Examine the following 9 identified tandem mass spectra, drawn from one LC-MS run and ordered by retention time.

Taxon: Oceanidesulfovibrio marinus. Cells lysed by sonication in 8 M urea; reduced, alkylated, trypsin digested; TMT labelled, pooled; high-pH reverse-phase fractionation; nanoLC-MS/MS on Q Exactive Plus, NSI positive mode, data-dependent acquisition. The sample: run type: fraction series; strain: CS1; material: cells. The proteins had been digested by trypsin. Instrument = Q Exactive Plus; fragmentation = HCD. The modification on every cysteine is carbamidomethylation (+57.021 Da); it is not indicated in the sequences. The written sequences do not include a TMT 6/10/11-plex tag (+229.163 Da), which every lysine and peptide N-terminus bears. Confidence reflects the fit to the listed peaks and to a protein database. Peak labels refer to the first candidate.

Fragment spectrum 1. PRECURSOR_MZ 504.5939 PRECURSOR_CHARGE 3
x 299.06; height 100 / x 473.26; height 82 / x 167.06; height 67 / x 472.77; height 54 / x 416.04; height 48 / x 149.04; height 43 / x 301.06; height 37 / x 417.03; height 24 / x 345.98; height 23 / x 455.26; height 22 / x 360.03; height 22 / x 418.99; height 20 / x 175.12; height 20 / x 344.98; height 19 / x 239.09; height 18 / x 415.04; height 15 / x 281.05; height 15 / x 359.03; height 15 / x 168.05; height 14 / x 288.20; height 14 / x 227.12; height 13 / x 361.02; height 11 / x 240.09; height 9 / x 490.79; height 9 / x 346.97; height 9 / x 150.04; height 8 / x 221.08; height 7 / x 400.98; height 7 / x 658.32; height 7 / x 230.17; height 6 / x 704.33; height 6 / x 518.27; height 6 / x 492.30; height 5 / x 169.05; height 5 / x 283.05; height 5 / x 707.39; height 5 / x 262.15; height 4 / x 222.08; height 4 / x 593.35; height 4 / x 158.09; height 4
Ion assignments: 175.12 = y1 +R, 262.15 = y2 +S, 518.27 = y4 +QQ, 704.33 = y6 +GE, 492.30 = b2 +VY, 593.35 = b3 +T, 707.39 = b4 +N, 158.09 = y1-NH3, 230.17 = intact tag
Leading candidate: VYTNTGEQQSR
Confidence: 0.90
Mass error: +1.3 ppm

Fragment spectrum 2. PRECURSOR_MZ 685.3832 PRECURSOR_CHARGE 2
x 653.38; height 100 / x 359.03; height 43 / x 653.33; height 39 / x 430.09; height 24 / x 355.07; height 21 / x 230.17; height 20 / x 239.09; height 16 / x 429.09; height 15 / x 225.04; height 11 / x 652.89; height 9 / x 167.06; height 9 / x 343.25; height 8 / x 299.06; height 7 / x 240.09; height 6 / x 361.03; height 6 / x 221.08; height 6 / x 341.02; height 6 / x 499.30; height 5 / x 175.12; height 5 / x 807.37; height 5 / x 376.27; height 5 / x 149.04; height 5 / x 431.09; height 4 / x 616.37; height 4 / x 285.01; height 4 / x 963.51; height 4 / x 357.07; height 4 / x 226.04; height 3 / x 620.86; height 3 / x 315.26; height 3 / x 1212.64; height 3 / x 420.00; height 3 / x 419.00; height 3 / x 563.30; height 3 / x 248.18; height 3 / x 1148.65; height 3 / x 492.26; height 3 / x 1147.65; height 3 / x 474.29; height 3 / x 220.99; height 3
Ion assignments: 376.27 = y1 +K, 343.25 = b1 +L, 474.29 = b2 +M, 963.51 = y7-CH4SO, 315.26 = a1, 653.38 = parent-CH4SO^2, 230.17 = intact tag
Leading candidate: LMM(ox)ASNTK
Confidence: 0.90
Mass error: +0.6 ppm | Protein: C4-type zinc ribbon domain-containing protein (DQK91_07110, A0A6P1ZM74)

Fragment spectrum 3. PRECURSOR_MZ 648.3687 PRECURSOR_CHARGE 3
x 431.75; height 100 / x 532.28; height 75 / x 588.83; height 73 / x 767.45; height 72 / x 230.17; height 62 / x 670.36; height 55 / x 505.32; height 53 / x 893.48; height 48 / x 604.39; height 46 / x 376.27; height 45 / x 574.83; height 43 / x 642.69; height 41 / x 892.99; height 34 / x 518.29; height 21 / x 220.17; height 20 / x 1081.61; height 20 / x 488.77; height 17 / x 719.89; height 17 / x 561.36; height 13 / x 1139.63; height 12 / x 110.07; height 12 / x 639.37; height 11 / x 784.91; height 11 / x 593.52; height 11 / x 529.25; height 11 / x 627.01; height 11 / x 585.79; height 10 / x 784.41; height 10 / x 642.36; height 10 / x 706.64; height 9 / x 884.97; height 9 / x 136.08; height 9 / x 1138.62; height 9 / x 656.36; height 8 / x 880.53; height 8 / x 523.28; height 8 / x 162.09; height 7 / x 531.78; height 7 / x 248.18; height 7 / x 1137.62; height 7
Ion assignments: 376.27 = y1 +K, 505.32 = y2 +E, 604.39 = y3 +V, 767.45 = y4 +Y, 880.53 = y5 +I, 1081.61 = y7 +NS, 431.75 = b3^2 +KCD, 488.77 = b4^2 +N, 532.28 = b5^2 +S, 588.83 = b6^2 +I, 670.36 = b7^2 +Y, 719.89 = b8^2 +V, 784.41 = b9^2 +E, 523.28 = b5-H2O^2, 642.36 = parent-H2O^3, 642.69 = parent-NH3^3, 136.08 = Y immonium, 230.17 = intact tag, 784.91 = b9^2+i
Leading candidate: KCDNSIYVEK
Confidence: 0.99
Mass error: +2.1 ppm | Protein: DUF1385 domain-containing protein (DQK91_21670, A0A6P1ZB33)

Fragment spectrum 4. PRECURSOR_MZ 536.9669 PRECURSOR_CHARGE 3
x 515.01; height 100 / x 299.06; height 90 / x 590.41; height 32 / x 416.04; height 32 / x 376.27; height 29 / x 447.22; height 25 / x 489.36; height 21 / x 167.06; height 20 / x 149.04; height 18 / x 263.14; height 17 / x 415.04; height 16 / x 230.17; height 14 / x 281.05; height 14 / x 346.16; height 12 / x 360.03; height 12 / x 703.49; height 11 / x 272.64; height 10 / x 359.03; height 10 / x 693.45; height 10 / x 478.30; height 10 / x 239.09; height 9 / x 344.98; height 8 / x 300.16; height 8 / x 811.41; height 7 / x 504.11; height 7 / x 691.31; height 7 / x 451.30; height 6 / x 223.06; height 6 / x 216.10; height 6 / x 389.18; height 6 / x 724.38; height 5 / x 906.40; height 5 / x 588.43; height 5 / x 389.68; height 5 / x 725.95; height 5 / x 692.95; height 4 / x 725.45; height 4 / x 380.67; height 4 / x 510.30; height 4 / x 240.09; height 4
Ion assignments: 376.27 = y1 +K, 489.36 = y2 +L, 590.41 = y3 +T, 703.49 = y4 +I, 447.22 = b2 +GC, 691.31 = b4 +PM(ox), 906.40 = b6 +SQ, 230.17 = intact tag
Leading candidate: GCPM(ox)SQITLK
Confidence: 0.99
Mass error: +0.5 ppm | Protein: NifU family protein (DQK91_00555, A0A6P1ZM88)

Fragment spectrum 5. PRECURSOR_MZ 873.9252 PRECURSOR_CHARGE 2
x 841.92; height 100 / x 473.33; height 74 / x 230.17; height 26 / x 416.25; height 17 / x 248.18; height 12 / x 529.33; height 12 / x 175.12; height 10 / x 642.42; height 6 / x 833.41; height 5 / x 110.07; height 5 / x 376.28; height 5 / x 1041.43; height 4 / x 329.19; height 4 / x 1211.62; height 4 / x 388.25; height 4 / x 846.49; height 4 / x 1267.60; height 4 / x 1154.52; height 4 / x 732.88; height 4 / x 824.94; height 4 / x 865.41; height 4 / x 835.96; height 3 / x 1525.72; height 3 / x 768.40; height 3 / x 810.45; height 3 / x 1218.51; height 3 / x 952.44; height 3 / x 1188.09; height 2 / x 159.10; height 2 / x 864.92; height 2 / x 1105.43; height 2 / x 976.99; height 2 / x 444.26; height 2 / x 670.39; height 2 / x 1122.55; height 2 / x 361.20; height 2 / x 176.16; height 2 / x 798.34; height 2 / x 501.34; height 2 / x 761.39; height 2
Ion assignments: 175.12 = y1 +R, 361.20 = y2 +W, 1105.43 = y9, 1218.51 = y10 +L, 416.25 = b1 +W, 529.33 = b2 +I, 642.42 = b3 +L, 798.34 = y6-CH4SO, 1041.43 = y9-CH4SO, 1154.52 = y10-CH4SO, 1267.60 = y11-CH4SO, 388.25 = a1, 501.34 = a2, 841.92 = parent-CH4SO^2, 864.92 = parent-H2O^2, 865.41 = parent-NH3^2, 110.07 = H immonium, 230.17 = intact tag
Leading candidate: WILGGECGHM(ox)WR
Confidence: 0.90
Mass error: +1.5 ppm | Protein: (Fe-S)-binding protein (DQK91_17340, A0A6P1ZEM3)

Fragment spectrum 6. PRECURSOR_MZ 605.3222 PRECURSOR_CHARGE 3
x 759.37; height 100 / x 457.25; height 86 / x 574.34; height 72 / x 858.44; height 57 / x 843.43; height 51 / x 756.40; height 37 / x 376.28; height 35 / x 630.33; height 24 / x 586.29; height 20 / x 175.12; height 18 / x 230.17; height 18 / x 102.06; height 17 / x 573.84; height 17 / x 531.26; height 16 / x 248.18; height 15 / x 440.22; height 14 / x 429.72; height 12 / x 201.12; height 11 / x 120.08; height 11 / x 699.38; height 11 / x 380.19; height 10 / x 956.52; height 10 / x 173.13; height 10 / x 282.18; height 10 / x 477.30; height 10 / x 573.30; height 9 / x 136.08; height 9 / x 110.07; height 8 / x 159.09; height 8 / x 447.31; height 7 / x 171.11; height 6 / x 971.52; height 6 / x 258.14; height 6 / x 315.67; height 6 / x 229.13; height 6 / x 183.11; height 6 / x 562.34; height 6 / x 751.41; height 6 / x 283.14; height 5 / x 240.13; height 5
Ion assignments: 175.12 = y1 +R, 457.25 = y4 +PGQ, 229.13 = y4^2, 586.29 = y5 +E, 699.38 = y6 +L, 756.40 = y7 +G, 843.43 = y8 +S, 956.52 = y9 +L, 531.26 = b3 +DEG, 630.33 = b4 +V, 759.37 = b5 +E, 858.44 = b6 +V, 971.52 = b7 +L, 440.22 = y4-NH3, 171.11 = internal GL, 173.13 = internal LS-CO, 183.11 = internal LS-H2O, 201.12 = internal LS, 240.13 = internal LSG-H2O, 258.14 = internal LSG, 283.14 = internal PGQ, 102.06 = E immonium, 230.17 = intact tag
Leading candidate: DEGVEVLSGLEPGQR
Confidence: 0.99
Mass error: +1.5 ppm | Protein: Efflux RND transporter periplasmic adaptor subunit (DQK91_18555, A0A6P1ZBM2)

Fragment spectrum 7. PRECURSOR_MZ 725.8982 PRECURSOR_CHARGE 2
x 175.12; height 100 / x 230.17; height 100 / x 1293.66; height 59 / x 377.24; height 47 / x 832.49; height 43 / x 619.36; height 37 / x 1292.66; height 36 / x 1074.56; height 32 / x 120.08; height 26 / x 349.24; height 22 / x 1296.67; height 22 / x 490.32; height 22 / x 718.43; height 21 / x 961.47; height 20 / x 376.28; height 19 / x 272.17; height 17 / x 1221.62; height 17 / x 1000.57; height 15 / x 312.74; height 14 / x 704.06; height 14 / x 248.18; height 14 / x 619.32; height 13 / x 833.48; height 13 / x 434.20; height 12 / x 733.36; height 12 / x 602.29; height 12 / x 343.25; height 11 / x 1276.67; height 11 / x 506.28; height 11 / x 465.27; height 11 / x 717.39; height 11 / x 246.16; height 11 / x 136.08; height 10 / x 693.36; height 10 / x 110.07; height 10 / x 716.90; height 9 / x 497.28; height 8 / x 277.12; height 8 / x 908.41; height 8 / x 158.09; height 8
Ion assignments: 175.12 = y1 +R, 619.32 = y5, 733.36 = y6 +N, 961.47 = y8 +EV, 1074.56 = y9 +L, 377.24 = b1 +F, 490.32 = b2 +L, 619.36 = b3 +E, 718.43 = b4 +V, 1000.57 = b7 +NPA, 1276.67 = b9 +FE, 158.09 = y1-NH3, 434.20 = y3-NH3, 602.29 = y5-NH3, 349.24 = a1, 277.12 = internal FE, 120.08 = F immonium, 230.17 = intact tag
Leading candidate: FLEVNPAFER
Confidence: 0.99
Mass error: -0.0 ppm

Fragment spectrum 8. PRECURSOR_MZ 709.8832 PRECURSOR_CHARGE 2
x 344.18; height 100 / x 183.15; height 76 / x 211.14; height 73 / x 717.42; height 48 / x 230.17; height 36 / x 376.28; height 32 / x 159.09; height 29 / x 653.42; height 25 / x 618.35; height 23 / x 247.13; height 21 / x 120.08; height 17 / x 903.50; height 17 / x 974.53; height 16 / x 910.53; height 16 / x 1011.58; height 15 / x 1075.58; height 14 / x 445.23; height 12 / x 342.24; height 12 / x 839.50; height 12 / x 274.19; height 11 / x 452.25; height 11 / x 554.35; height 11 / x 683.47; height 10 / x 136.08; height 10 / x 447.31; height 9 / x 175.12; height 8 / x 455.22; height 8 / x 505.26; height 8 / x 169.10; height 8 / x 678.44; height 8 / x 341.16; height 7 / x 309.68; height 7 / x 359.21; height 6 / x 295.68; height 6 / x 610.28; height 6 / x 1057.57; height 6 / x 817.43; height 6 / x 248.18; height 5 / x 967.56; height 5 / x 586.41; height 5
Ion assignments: 247.13 = y2 +LD, 344.18 = y3 +P, 445.23 = y4 +T, 505.26 = b2 +M(ox)Q, 618.35 = b3 +I, 717.42 = b4 +V, 903.50 = b5 +W, 974.53 = b6 +A, 1075.58 = b7 +T, 554.35 = b3-CH4SO, 653.42 = b4-CH4SO, 839.50 = b5-CH4SO, 910.53 = b6-CH4SO, 1011.58 = b7-CH4SO, 1057.57 = b7-H2O, 159.09 = W immonium, 230.17 = intact tag
Leading candidate: M(ox)QIVWATPLD
Confidence: 0.99
Mass error: +2.8 ppm | Protein: Uncharacterized protein (DQK91_20105, A0A6P1ZCC2)

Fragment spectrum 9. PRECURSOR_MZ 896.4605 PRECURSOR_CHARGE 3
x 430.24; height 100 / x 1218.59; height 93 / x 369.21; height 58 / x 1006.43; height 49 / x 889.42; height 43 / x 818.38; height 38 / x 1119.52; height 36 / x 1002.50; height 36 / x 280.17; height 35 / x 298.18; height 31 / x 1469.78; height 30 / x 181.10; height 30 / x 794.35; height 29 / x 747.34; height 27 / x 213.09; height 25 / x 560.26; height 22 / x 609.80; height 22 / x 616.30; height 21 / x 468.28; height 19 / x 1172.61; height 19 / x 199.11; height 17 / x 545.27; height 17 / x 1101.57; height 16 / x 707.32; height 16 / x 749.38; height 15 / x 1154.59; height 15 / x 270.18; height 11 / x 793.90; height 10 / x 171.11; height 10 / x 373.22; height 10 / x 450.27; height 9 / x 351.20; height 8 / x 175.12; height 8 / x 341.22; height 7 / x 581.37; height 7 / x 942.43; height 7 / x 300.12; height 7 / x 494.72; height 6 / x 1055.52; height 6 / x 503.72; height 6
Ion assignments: 175.12 = y1 +R, 373.22 = y3 +PT, 430.24 = y4 +G, 545.27 = y5 +D, 616.30 = y6 +A, 747.34 = y7 +M, 818.38 = y8 +A, 889.42 = y9 +A, 1002.50 = y10 +L, 1101.57 = y11 +V, 1172.61 = y12 +A, 1469.78 = y15 +PTV, 707.32 = b4, 794.35 = b5 +S, 1006.43 = b7 +PD, 1119.52 = b8 +I, 1218.59 = b9 +V, 1154.59 = y12-H2O, 942.43 = b7-CH4SO, 1055.52 = b8-CH4SO, 171.11 = internal VA, 181.10 = internal PT-H2O, 199.11 = internal PT, 213.09 = internal PD, 270.18 = internal VAV, 280.17 = internal VPT-H2O, 298.18 = internal VPT, 300.12 = internal SPD, 369.21 = internal PTVA, 468.28 = internal PTVAV, 581.37 = internal PTVAVL
Leading candidate: NM(ox)SESPDIVPTVAVLAAMADGPTR
Confidence: 0.99
Mass error: +3.3 ppm | Protein: 3-phosphoshikimate 1-carboxyvinyltransferase (aroA, A0ABX6NGV2)